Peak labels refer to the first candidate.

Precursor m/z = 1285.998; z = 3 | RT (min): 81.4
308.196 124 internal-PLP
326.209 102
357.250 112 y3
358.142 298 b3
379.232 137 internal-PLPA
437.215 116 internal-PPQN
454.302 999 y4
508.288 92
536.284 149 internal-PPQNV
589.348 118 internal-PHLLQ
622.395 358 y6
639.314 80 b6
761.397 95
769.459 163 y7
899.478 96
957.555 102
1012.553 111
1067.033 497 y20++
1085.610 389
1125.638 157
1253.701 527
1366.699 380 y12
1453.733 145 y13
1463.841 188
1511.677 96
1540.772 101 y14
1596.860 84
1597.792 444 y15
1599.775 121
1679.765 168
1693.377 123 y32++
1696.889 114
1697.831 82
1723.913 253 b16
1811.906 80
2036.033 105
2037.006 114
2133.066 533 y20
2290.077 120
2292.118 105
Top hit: MEPLPAPQGTLPHLLQPPQNVGSSPNQEEFPAPPLK [90%]
PTMs: none; Molecular formula: C174H271N45O52S; Calculated mass: 3854.9665 Da; Explained intensity: 63%; Backbone bonds with an ion: 12 of 35; Residues whose order the peaks leave open: M1-P3, P5-A6, P7-Q16, P17-V21, P25-E29, P31-A32, P34-K36

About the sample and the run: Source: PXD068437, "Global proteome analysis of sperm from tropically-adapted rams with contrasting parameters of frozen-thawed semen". The sample is from Ovis aries. Label-free shotgun proteomics of sperm from tropically adapted hair rams classified as high or low semen freezability based on the loss of post-thaw motility. Each ram contributed two pooled sperm samples, from odd- and even-numbered collection days, each run in technical duplicate. The aim was to find proteins linked to sperm cryotolerance. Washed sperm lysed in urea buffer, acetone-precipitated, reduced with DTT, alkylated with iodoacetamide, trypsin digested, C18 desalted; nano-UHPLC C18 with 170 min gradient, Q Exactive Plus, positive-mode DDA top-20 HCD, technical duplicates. Experimental condition: strain: hair sheep. Enzyme: trypsin. MS instrument: Q Exactive Plus.